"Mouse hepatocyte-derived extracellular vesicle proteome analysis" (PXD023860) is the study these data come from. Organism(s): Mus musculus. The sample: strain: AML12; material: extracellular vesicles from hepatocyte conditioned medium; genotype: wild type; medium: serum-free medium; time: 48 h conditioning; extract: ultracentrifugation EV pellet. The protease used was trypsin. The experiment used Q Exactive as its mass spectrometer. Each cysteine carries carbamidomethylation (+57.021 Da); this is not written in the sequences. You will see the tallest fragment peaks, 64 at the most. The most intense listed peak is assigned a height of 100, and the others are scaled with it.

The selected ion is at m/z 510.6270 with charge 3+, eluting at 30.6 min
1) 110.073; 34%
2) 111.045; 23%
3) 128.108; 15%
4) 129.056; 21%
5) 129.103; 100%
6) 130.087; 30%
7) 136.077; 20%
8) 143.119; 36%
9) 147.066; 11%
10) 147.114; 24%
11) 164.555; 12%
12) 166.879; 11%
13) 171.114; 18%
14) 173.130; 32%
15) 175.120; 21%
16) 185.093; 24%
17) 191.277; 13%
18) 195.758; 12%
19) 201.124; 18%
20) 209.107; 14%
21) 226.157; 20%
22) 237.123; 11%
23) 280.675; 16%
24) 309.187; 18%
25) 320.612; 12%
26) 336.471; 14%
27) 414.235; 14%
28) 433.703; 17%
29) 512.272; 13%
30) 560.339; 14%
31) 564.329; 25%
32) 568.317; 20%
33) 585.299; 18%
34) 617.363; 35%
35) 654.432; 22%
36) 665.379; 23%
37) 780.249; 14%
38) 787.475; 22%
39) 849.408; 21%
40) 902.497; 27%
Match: VTTTPKN(deam)GLGPSKTK
Reliability: 0.99
Mods: deamidation on N7; Formula: C66H116N18O23; Precursor error: +8.6 ppm; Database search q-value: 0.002; Residues the ladder does not order: V1-T2, P5-K6, G8-L9, P11-T14
Fragment ions: 129.103 is y1-18, 617.363 is y6, 173.130 is a2, 130.087 is y1-17, 902.497 is y9, 564.329 is y11^2, 147.114 is y1, 665.379 is y13^2, 787.475 is y8, 309.187 is y6^2, 201.124 is b2, 280.675 is y5^2, 414.235 is KN(deam)GL internal, 560.339 is y5